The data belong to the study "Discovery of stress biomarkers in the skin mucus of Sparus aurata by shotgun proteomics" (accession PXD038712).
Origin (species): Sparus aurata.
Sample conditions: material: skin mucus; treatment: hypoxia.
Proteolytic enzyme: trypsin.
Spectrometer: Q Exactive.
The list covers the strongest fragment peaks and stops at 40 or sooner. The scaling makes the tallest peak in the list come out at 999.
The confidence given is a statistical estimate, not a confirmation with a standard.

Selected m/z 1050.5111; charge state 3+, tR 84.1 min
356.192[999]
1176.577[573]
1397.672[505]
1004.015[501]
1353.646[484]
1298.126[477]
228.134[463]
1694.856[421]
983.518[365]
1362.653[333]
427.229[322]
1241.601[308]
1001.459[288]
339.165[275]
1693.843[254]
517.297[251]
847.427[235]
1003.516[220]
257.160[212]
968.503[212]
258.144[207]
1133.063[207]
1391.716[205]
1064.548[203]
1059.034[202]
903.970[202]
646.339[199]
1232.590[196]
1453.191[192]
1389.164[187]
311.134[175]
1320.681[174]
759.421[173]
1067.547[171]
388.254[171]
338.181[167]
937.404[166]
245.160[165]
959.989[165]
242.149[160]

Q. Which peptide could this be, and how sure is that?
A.
- NLQAQNESMQAQISSQATHVSHIEEIQK 99%

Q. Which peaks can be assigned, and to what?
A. 388.25 y3 +IQK; 517.30 y4 +E; 646.34 y5 +E; 759.42 y6 +I; 983.52 y8 +SH; 1320.68 y11 +THV; 1391.72 y12 +A; 1693.84 y15 +SSQ; 847.43 y15++; 903.97 y16++ +I; 1003.52 y18++ +AQ; 1067.55 y19++ +Q; 1133.06 y20++ +M; 1176.58 y21++ +S; 1298.13 y23++ +NE; 1397.67 y25++ +AQ; 228.13 b2 +NL; 356.19 b3 +Q; 427.23 b4 +A; 257.16 y2-H2O; 258.14 y2-NH3; 1059.03 y19-NH3++; 1232.59 y22-NH3++; 1353.65 y24-NH3++; 1389.16 y25-NH3++; 1453.19 y26-NH3++; 338.18 b3-H2O; 339.17 b3-NH3; 242.15 LQ internal; 1004.02 y18++ isotope; 1694.86 y15 isotope

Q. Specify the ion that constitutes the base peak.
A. m/z 356.192 = b3; the first 3 residues (NLQ), charge 1+.

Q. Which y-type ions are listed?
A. y3, y4, y5, y6, y8, y11, y12, y15, y16, y18, y19, y20, y21, y23 and y25.